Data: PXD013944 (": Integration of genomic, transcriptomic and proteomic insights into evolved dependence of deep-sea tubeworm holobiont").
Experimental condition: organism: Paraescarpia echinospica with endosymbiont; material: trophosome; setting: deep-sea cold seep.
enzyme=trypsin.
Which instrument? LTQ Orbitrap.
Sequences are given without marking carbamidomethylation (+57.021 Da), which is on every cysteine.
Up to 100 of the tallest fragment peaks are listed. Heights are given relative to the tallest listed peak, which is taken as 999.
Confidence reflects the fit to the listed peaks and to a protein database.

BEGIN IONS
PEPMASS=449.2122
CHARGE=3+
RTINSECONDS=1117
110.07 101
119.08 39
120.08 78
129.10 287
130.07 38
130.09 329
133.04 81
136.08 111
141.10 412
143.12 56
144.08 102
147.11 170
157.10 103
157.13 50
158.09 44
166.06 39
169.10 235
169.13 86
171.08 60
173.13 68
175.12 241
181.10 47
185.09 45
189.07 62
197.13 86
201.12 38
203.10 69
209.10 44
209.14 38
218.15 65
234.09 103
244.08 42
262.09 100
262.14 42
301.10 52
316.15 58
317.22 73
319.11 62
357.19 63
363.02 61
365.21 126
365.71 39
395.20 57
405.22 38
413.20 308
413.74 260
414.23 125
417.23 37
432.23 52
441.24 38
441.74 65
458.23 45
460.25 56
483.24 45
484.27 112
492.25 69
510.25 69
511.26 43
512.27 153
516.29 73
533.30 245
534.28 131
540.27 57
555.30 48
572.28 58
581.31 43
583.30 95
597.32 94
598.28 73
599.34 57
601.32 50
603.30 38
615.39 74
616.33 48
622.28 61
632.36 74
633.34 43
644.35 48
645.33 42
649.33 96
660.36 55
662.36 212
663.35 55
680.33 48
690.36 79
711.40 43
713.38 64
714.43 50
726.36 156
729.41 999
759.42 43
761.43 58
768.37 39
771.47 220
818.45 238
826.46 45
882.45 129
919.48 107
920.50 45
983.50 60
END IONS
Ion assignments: 147.11 y1 +K, 597.32 y4 +M[Oxidation]FR, 726.36 y5 +E, 882.45 y7 +GV, 983.50 y8 +T, 492.25 y8^2, 203.10 b2 +TT, 129.10 y1-H2O, 130.09 y1-NH3, 662.36 y5-CH4SO, 761.43 y6-CH4SO, 818.45 y7-CH4SO, 460.25 y8-CH4SO^2, 185.09 b2-H2O, 120.08 imm. F, 133.04 imm. C(cam)
Putative IDs:
- TTCTGVEM[Oxidation]FRK [85%]
Modifications: oxidation on M8 | Elemental formula: C55H92N16O19S2 | Precursor mass error: -1.4 ppm | Intensity explained: 21% | Order not fixed by the main ion series: G5-V6, M8-R10